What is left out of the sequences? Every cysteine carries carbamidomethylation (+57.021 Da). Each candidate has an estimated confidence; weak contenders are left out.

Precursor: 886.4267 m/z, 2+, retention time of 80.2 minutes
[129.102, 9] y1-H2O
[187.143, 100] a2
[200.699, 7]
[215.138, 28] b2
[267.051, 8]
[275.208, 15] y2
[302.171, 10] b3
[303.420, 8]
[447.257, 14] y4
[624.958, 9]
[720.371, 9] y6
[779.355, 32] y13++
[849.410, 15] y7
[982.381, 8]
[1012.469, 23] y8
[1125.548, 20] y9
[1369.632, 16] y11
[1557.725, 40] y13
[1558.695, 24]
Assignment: TISTDELYECLGDKK (confidence 0.99)
Chemical formula: C75H122N18O29S
Calculated mass: 1770.8346 Da
Mass error: +2.4 ppm
Explained intensity: 84%
Bonds covered: 9 of 14
Source protein: Integrase phage SPbeta (BATR1942_07680, A0ABN3Z8P0)
Observed mass: 1770.839 Da

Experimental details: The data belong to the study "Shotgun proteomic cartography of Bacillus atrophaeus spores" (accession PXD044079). Organism(s): Bacillus atrophaeus ATCC 9372. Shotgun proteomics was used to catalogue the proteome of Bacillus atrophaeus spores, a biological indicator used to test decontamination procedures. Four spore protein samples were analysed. Recorded for this sample: strain: ATCC 9372; material: spores; extract: SDS-PAGE single band, trypsin digest. The protein sample was treated with trypsin for digestion. The mass spectrometer was Q Exactive HF.